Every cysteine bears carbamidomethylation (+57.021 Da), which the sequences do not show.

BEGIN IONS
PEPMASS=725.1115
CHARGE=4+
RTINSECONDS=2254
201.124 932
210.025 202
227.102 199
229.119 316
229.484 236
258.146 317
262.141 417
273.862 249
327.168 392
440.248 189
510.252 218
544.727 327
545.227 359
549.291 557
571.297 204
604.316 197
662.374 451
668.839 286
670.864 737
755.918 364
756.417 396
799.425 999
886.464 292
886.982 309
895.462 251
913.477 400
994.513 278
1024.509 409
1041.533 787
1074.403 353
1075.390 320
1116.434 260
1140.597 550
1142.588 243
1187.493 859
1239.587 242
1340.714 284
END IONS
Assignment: IDYYHTCYALSGLSLVQNHLSSLDK
Confidence: almost certain
Calculated monoisotopic mass: 2896.4065 Da | Error: +3.6 ppm | Intensity explained: 65% | Observed mass: 2896.417 Da | Residues whose order the peaks leave open: I1-D2, Y3-Y8, L10-S11, G12-L13, S14-L15, S21-L23, D24-K25
Assignments: a2 (201.124), b2 (229.119), internal-LSG (258.146), y2 (262.141), y5 (549.291), y6 (662.374), y12^2 (670.864), y14^2 (755.918), y14^2 M+1 (756.417), y7 (799.425), y8-18 (895.462), y8 (913.477), y9-17 (1024.509), y9 (1041.533), b8 (1116.434), y10 (1140.597), b9 (1187.493), y12 (1340.714)

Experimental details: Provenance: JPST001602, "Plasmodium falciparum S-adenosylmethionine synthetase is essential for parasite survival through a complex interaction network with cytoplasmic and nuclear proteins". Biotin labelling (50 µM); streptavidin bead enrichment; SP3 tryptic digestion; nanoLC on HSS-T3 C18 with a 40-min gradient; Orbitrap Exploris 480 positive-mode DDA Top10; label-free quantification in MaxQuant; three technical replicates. Conditions of this sample: organism: Plasmodium falciparum; strain: NF54; extract: streptavidin pull-down of biotinylated proteins; method: nanoLC-MS/MS Orbitrap Exploris 480 DDA positive mode. For digestion, trypsin was used. Fragmentation type: HCD.